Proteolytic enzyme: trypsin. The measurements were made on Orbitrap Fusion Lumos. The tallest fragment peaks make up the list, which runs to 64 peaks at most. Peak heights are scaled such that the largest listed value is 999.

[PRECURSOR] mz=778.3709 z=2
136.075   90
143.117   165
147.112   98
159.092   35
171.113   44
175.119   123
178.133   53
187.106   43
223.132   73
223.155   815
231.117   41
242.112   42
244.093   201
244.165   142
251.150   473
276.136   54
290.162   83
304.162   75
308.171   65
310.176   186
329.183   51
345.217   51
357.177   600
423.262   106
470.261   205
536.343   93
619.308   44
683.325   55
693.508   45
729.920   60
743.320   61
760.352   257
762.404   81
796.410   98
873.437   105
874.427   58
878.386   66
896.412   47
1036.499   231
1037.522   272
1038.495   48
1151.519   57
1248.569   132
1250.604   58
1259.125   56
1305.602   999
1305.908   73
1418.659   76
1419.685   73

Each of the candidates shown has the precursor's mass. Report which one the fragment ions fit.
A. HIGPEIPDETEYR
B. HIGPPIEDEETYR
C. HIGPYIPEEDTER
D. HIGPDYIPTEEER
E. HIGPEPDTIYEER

D, sequence HIGPDYIPTEEER. Matching the b and y ions to the spectrum gives 7 for A, 7 for B, 9 for C, 13 for D and 8 for E.

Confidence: very strong
Fragment assignments:
mz,ion
136.075,Y immonium
143.117,int(IG-CO)
171.113,int(IG)
175.119,y1
223.155,a2
251.150,b2
290.162,b3-H2O
304.162,y2
308.171,b3
683.325,b6
743.320,y6-NH3
760.352,y6
796.410,b7
873.437,y7
1036.499,y8
1151.519,y9
1248.569,y10
1305.602,y11
1418.659,y12